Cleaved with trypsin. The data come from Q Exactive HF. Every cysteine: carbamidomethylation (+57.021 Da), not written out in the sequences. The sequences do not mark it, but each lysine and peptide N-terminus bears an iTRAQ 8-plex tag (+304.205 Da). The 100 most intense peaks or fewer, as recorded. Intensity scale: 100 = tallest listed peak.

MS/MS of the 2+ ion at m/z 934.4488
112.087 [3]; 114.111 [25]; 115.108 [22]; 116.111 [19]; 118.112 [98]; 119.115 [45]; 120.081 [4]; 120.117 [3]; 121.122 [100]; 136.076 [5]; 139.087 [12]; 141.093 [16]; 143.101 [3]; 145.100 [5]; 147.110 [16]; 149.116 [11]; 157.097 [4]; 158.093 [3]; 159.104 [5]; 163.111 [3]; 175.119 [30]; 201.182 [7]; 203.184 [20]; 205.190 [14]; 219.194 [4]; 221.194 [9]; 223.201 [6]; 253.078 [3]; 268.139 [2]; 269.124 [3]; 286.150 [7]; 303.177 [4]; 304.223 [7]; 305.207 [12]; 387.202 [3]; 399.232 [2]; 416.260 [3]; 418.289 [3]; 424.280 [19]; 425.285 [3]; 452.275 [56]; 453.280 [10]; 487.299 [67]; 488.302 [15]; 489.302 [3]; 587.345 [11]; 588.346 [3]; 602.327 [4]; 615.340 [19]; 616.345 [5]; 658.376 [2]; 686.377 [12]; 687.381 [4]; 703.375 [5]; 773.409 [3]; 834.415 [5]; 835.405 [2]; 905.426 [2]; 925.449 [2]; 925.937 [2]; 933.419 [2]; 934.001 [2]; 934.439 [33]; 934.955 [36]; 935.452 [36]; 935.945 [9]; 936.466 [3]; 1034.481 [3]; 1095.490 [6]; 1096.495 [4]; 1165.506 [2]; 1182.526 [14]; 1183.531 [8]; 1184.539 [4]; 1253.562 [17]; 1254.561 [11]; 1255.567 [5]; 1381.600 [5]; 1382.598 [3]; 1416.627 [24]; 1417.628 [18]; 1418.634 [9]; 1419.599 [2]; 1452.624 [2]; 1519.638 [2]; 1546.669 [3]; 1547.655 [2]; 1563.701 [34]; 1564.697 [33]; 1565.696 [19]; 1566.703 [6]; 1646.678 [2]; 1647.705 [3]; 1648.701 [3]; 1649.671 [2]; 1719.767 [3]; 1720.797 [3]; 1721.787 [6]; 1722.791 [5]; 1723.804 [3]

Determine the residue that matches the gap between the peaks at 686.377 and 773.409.
A gap of 87.032 fits serine (S), residue mass 87.032.

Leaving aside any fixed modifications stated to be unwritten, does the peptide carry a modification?
None to report.

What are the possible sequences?
FYASCTMTDALQR (prob. 0.99)

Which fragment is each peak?
- 112.087: Imm-R-NH3
- 114.111: reporter
- 115.108: reporter
- 116.111: reporter
- 118.112: reporter
- 119.115: reporter
- 120.117: reporter
- 121.122: reporter
- 136.076: Imm-Y
- 158.093: y(1)-NH3
- 175.119: y(1)
- 286.150: y(2)-NH3
- 303.177: y(2)
- 399.232: y(3)-NH3
- 416.260: y(3)
- 424.280: a(1)
- 425.285: a(1) M+1
- 452.275: b(1)
- 453.280: b(1) M+1
- 487.299: y(4)
- 488.302: y(4) M+1
- 489.302: y(4) M+2
- 587.345: a(2)
- 588.346: a(2) M+1
- 602.327: y(5)
- 615.340: b(2)
- 616.345: b(2) M+1
- 658.376: a(3)
- 686.377: b(3)
- 687.381: b(3) M+1
- 703.375: y(6)
- 773.409: b(4)
- 834.415: y(7)
- 925.449: parent-H2O++
- 925.937: parent-NH3++
- 1034.481: b(6)
- 1095.490: y(9)
- 1096.495: y(9) M+1
- 1165.506: y(10)-NH3
- 1182.526: y(10)
- 1183.531: y(10) M+1
- 1184.539: y(10) M+2
- 1253.562: y(11)
- 1254.561: y(11) M+1
- 1255.567: y(11) M+2
- 1381.600: b(9)
- 1382.598: b(9) M+1
- 1416.627: y(12)
- 1417.628: y(12) M+1
- 1418.634: y(12) M+2
- 1452.624: b(10)